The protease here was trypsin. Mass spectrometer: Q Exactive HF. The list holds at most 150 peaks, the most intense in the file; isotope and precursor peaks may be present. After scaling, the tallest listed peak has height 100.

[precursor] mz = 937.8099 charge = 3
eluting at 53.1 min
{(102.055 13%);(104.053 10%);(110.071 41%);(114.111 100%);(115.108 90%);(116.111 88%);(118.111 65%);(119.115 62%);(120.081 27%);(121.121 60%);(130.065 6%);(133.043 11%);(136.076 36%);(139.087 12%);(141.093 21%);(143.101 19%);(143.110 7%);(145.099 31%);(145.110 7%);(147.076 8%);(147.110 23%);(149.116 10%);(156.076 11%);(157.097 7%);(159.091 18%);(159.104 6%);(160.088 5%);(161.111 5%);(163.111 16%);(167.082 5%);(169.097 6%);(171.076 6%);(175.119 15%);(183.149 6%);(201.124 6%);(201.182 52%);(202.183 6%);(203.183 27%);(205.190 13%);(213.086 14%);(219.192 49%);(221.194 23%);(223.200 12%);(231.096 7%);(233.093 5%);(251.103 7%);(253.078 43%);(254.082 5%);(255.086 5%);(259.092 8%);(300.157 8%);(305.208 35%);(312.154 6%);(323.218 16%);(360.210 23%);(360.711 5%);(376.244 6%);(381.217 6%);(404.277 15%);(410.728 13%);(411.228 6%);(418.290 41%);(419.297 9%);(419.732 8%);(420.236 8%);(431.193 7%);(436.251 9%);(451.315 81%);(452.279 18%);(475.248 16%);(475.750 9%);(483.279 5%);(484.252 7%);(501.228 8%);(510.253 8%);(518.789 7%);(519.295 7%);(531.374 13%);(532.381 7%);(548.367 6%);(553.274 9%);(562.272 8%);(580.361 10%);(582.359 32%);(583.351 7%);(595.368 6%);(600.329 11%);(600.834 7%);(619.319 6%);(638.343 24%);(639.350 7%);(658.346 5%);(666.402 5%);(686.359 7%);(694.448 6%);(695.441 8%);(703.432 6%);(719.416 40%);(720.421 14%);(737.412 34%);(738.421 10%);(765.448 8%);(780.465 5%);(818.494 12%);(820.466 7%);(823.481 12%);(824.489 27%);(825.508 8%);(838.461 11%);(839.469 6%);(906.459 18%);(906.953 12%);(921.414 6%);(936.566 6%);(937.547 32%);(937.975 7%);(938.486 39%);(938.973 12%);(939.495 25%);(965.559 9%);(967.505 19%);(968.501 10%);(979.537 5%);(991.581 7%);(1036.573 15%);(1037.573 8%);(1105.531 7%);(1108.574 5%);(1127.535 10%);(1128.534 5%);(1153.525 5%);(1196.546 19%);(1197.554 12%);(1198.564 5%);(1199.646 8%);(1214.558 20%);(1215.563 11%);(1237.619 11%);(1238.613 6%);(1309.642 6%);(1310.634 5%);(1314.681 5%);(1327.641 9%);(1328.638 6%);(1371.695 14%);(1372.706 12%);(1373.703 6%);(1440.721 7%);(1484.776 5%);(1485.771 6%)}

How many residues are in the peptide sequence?
Its length is 19 residues.

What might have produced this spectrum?
  [iTRAQ8plex]-FGEVTEC[Carbamidomethyl]SILGN[Deamidated]YAFVHMK[iTRAQ8plex]: very high

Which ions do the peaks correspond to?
[(451.315, "y1"), (582.359, "y2"), (719.416, "y3"), (360.210, "y3++"), (818.494, "y4"), (965.559, "y5"), (483.279, "y5++"), (1036.573, "y6"), (518.789, "y6++"), (1199.646, "y7"), (600.329, "y7++"), (1314.681, "y8"), (1371.695, "y9"), (686.359, "y9++"), (1484.776, "y10"), (452.279, "b1"), (638.343, "b3"), (737.412, "b4"), (838.461, "b5"), (967.505, "b6"), (1127.535, "b7"), (1214.558, "b8"), (1327.641, "b9"), (1440.721, "b10"), (820.466, "b5-H2O"), (1196.546, "b8-H2O"), (1309.642, "b9-H2O"), (102.055, "E immonium"), (104.053, "M immonium"), (110.071, "H immonium"), (133.043, "C(cam) immonium"), (136.076, "Y immonium"), (114.111, "tag reporter"), (115.108, "tag reporter"), (116.111, "tag reporter"), (118.111, "tag reporter"), (119.115, "tag reporter"), (121.121, "tag reporter"), (360.711, "y3++ iso1"), (519.295, "y6++ iso1"), (600.834, "y7++ iso1"), (639.350, "b3 iso1"), (720.421, "y3 iso1"), (738.421, "b4 iso1"), (839.469, "b5 iso1"), (968.501, "b6 iso1"), (1037.573, "y6 iso1"), (1128.534, "b7 iso1"), (1197.554, "b8-H2O iso1"), (1198.564, "b8-H2O iso2"), (1215.563, "b8 iso1"), (1328.638, "b9 iso1"), (1372.706, "y9 iso1"), (1373.703, "y9 iso2"), (1485.771, "y10 iso1")]

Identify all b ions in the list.
b1, b3, b4, b5, b6, b7, b8, b9 and b10.

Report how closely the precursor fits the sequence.
The m/z calculates to 937.8150, so the error is -5.5 ppm.